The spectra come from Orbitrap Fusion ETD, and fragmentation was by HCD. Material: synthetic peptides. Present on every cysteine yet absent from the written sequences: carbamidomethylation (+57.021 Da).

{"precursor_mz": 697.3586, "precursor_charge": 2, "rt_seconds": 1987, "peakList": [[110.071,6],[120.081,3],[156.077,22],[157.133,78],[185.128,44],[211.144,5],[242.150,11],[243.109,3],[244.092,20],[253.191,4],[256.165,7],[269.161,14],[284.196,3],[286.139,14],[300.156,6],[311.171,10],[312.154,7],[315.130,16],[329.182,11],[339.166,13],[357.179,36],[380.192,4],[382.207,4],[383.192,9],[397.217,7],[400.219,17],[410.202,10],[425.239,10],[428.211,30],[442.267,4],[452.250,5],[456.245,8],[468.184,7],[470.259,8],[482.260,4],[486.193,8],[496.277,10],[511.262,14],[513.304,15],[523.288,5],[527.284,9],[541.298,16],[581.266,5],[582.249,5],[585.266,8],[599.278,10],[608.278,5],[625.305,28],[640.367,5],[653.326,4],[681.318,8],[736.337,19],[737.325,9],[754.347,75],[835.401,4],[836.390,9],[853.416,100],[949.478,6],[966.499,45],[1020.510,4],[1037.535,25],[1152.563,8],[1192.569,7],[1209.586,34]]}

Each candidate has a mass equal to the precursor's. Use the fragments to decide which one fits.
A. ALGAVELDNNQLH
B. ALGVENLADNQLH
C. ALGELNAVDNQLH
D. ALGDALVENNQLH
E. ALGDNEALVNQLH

D = ALGDALVENNQLH. The b and y ion matches total 11 for A, 9 for B, 8 for C, 17 for D and 10 for E.

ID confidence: almost certain, 99%
Identified fragments:
- y1, 156.077
- y2, 269.161
- y3, 397.217
- y4, 511.262
- y5, 625.305
- y6, 754.347
- y7, 853.416
- y8, 966.499
- y9, 1037.535
- y10, 1152.563
- y11, 1209.586
- b2, 185.128
- b3, 242.150
- b4, 357.179
- b5, 428.211
- b6, 541.298
- b7, 640.367
- y3-NH3, 380.192
- y5-NH3, 608.278
- y6-H2O, 736.337
- y6-NH3, 737.325
- y7-H2O, 835.401
- y7-NH3, 836.390
- y8-NH3, 949.478
- y9-NH3, 1020.510
- y11-NH3, 1192.569
- y12-NH3^2, 653.326
- b4-H2O, 339.166
- b5-H2O, 410.202
- b6-H2O, 523.288
- a2, 157.133
- a4, 329.182
- a5, 400.219
- a6, 513.304
- internal-NQ, 243.109
- internal-EN, 244.092
- internal-ALV, 284.196
- internal-LGD, 286.139
- internal-DAL, 300.156
- internal-LVEN, 456.245
- internal-ENNQ, 486.193
- immonium H, 110.071